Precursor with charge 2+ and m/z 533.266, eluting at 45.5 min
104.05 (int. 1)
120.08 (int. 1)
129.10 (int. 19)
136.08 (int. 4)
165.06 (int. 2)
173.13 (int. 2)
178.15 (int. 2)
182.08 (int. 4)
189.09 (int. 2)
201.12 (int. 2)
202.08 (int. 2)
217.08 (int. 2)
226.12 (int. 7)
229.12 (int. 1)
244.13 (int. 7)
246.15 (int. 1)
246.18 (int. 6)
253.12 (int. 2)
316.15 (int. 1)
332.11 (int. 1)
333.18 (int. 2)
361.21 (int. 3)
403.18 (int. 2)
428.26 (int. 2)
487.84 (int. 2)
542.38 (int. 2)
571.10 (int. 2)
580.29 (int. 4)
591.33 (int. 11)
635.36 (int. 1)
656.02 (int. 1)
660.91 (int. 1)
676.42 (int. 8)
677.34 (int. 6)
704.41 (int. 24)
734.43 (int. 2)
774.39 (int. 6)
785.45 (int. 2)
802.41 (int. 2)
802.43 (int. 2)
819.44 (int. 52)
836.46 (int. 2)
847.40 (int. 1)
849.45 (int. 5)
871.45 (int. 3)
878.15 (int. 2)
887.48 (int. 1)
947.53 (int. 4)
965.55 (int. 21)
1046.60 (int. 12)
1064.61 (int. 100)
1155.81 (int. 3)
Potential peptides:
- SEDVM(ox)RITV | 0.90
PTMs: oxidation on M5
Intensity explained: 5%
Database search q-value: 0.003
Source protein: Hexokinase-4 (GCK, P35557)
Residues: 398-406
Species: Homo sapiens
Measured neutral mass: 1064.517 Da
Identified fragments: {"849.45": "y7+", "201.12": "y2-H2O+", "189.09": "a2+", "785.45": "y7-CH4SO+", "217.08": "b2+", "734.43": "y6+", "635.36": "y5+", "332.11": "b3+", "104.05": "imm M", "847.40": "b7+"}

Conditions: This one is from Homo sapiens. Recorded for this sample: strain: ECN90 beta-cell line; material: pancreatic beta cells; treatment: interferon-alpha; fraction: even HPLC fractions pool. The spectra come from peptides that were not subjected to protease digestion. The measurements were made on Q Exactive HF.